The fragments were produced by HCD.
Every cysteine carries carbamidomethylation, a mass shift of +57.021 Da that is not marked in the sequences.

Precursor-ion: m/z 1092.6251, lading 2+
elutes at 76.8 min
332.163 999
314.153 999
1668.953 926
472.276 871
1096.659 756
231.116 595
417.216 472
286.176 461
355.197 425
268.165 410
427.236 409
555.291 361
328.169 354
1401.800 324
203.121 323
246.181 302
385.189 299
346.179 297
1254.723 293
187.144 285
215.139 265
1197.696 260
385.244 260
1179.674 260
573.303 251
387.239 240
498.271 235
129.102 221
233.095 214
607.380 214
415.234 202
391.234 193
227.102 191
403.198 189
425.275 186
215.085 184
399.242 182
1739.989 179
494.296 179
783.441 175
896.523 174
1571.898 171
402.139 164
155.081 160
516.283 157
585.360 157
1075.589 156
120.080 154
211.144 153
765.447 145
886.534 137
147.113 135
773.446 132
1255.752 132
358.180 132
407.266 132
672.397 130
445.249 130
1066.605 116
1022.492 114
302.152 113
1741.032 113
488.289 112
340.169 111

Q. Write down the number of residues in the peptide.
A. The peptide has 21 residues.

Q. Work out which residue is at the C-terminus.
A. Valine, V.

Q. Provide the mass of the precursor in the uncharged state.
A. Computed: 2183.236 Da. Method: (m/z − 1.00728) × 2.

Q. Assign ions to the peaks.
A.
- 246.18: y2 +KV
- 472.28: y4 +PE
- 585.36: y5 +L
- 672.40: y6 +S
- 773.45: y7 +T
- 1096.66: y10 +PLL
- 1197.70: y11 +T
- 1254.72: y12 +G
- 1401.80: y13 +F
- 1571.90: y15 +GL
- 1668.95: y16 +P
- 1739.99: y17 +A
- 231.12: b2 +VM
- 332.16: b3 +T
- 445.25: b4 +I
- 516.28: b5 +A
- 783.44: b8 +PGL
- 314.15: b3-H2O
- 427.24: b4-H2O
- 498.27: b5-H2O
- 203.12: a2
- 488.29: a5
- 155.08: internal PG
- 187.14: internal TI-CO
- 211.14: internal PL
- 215.09: internal MT-H2O
- 215.14: internal TI
- 227.10: internal PE
- 233.10: internal MT
- 268.17: internal PGL
- 286.18: internal TIA
- 328.17: internal MTI-H2O
- 346.18: internal MTI
- 355.20: internal PEK
- 403.20: internal FGTP
- 415.23: internal PGLF
- 417.22: internal MTIA
- 425.28: internal TPLL
- 573.30: internal PGLFGT
- 120.08: imm. F

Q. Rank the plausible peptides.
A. VMTIAPGLFGTPLLTSLPEKV
Estimated confidence: very strong
Runners-up: none in contention

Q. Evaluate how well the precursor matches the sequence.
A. Calculation gives m/z 1092.6211, hence an error of +3.7 ppm.

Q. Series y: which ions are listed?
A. y2, y4, y5, y6, y7, y10, y11, y12, y13, y15, y16 and y17.

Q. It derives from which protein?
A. 3-hydroxyacyl-CoA dehydrogenase type-2 (HSD17B10, Q99714), residues 193 to 213.